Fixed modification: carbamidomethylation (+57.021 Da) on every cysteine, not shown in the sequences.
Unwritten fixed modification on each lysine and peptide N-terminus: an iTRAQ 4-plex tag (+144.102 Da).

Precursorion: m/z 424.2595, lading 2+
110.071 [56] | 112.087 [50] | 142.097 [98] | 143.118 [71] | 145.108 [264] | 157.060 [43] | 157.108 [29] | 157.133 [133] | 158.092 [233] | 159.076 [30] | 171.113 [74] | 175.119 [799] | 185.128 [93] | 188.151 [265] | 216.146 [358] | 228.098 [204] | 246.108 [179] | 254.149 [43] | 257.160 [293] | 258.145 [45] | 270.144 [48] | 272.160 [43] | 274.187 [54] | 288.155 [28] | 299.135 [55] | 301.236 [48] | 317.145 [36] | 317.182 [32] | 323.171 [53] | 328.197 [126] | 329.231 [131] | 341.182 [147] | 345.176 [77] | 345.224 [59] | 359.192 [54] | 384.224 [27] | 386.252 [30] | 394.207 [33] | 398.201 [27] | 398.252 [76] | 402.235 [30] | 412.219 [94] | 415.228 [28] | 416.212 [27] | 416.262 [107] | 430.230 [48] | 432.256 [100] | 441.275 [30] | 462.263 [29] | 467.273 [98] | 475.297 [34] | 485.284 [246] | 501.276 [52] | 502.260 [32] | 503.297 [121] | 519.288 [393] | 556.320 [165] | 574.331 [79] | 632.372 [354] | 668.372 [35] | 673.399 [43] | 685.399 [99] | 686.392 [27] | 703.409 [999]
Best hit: AISSAVR
Certainty: high
Calculated monoisotopic mass: 846.5045 Da; Mass error: -0.1 ppm; Cleavages seen: 6 of 6; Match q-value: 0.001; Precursor neutral mass: 846.504 Da; Order not fixed by the main ion series: none
Matched peaks: 112.087 Imm-R-NH3 | 143.118 AV-CO internal | 145.108 intact tag | 157.108 y1-H2O | 158.092 y1-NH3 | 159.076 SA internal | 171.113 AV internal | 175.119 y1 | 188.151 a1 | 216.146 b1 | 228.098 SSA-H2O internal | 246.108 SSA internal | 257.160 y2-NH3 | 258.145 SAV internal | 270.144 ISS-H2O internal | 274.187 y2 | 288.155 ISS internal | 301.236 a2 | 328.197 y3-NH3 | 329.231 b2 | 345.176 SSAV internal | 345.224 y3 | 359.192 ISSA internal | 398.252 b3-H2O | 415.228 y4-NH3 | 416.262 b3 | 432.256 y4 | 475.297 a4 | 485.284 b4-H2O | 501.276 y5-H2O | 502.260 y5-NH3 | 503.297 b4 | 519.288 y5 | 556.320 b5-H2O | 574.331 b5 | 632.372 y6 | 673.399 b6

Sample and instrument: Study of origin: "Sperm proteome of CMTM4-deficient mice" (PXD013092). The sample was taken from Mus musculus. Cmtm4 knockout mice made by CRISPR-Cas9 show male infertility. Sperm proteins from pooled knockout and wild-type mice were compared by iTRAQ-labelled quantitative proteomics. Experimental condition: material: sperm; itraq mix: Cmtm4 knockout and wild type. For digestion, trypsin was used. The mass spectrometer used for acquisition was Q Exactive.